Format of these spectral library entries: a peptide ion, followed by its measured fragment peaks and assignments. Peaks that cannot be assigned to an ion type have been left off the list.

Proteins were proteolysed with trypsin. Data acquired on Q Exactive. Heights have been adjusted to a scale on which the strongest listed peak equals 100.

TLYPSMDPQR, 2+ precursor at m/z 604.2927
101.072 4 imm Q
104.053 2 imm M
136.076 70 imm Y
157.097 4 internal PS-CO
175.118 15 y(1)
185.092 9 internal PS
187.144 76 a(2)
215.139 57 b(2)
233.128 2 internal YP-CO
261.124 2 internal YP
378.204 3 b(3)
382.217 2 y(3)-H2O
383.203 3 y(3)-NH3
400.230 87 y(3)
415.694 27 y(7)++
431.161 11 internal PSMD
497.227 4 y(8)++
497.730 4 y(8)++ isotope
515.262 7 y(4)
646.300 4 y(5)
733.328 30 y(6)
813.363 2 y(7)-NH3
830.383 100 y(7)
993.450 20 y(8)
Conf.: high

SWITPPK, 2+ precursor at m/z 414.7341
129.102 16 y(1)-H2O
130.086 6 y(1)-NH3
147.113 12 y(1)
159.091 7 imm W
171.113 5 internal TP-CO
187.144 4 internal IT-CO
195.113 1 internal PP
199.107 6 internal TP
213.123 3 y(4)-NH3++
215.140 2 internal IT
226.154 4 y(2)-H2O
244.166 23 y(2)
246.123 52 a(2)
274.118 35 b(2)
323.207 1 y(3)-H2O
341.218 100 y(3)
362.705 2 y(6)-NH3++
424.257 1 y(4)-H2O
442.265 16 y(4)
537.341 4 y(5)-H2O
555.350 11 y(5)
Conf.: high